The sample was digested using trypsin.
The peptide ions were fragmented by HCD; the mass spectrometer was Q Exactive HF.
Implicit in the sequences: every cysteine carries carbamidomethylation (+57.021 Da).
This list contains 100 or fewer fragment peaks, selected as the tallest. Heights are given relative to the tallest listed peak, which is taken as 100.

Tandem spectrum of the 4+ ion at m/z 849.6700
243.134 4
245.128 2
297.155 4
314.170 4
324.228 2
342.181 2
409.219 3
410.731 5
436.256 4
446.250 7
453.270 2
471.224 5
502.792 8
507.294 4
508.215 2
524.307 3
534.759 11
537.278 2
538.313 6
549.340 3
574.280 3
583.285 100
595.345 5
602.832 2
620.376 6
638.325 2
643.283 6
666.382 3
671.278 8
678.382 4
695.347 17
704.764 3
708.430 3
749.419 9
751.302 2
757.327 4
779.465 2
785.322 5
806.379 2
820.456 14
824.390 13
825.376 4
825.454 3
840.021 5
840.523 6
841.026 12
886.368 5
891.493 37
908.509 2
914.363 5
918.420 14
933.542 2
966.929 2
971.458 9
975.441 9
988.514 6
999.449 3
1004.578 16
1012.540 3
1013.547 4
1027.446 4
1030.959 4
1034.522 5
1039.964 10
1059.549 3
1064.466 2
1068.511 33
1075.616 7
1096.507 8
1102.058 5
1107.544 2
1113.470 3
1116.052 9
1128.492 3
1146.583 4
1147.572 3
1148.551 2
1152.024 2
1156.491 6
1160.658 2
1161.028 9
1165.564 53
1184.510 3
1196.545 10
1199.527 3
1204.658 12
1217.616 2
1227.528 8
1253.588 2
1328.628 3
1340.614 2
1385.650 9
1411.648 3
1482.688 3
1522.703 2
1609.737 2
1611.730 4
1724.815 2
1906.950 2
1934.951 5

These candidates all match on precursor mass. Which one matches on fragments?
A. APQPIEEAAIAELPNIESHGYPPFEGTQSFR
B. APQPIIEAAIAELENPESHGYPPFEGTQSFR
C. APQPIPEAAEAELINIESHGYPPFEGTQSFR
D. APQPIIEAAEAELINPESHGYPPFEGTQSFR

Answer B: APQPIIEAAIAELENPESHGYPPFEGTQSFR.

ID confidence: 90%
Lower-ranked matches: PAQPIIEAAIAELENPESHGYPPFEGTQSFR [10%]
Interpreted peaks, taking the likeliest candidate: int. IE = 243.134; int. PF = 245.128; b3 = 297.155; int. IEA = 314.170; int. PII = 324.228; int. PPF = 342.181; y3 = 409.219; int. PQPI = 436.256; int. PIIE = 453.270; int. PPFE = 471.224; b5 = 507.294; int. PESHG = 508.215; int. PIIEA = 524.307; y9^2 = 534.759; y4 = 537.278; int. PQPII = 549.340; y10-H2O^2 = 574.280; y10^2 = 583.285; int. PIIEAA = 595.345; b6 = 620.376; y5 = 638.325; int. PESHGY = 671.278; int. PQPIIE = 678.382; y6 = 695.347; b7 = 749.419; y7-H2O = 806.379; b8 = 820.456; y7 = 824.390; b9 = 891.493; y16^2 = 918.420; y17-NH3^2 = 966.929; y8 = 971.458; y17^2 = 975.441; b10 = 1004.578; y18-H2O^2 = 1030.959; b20^2 = 1034.522; y18^2 = 1039.964; y9 = 1068.511; b11 = 1075.616; y19^2 = 1096.507; b21-NH3^2 = 1107.544; b21^2 = 1116.052; y20-H2O^2 = 1152.024; y20^2 = 1161.028; y10 = 1165.564; y21^2 = 1196.545; b12 = 1204.658; y11 = 1328.628; y12 = 1385.650; y13 = 1522.703; y14 = 1609.737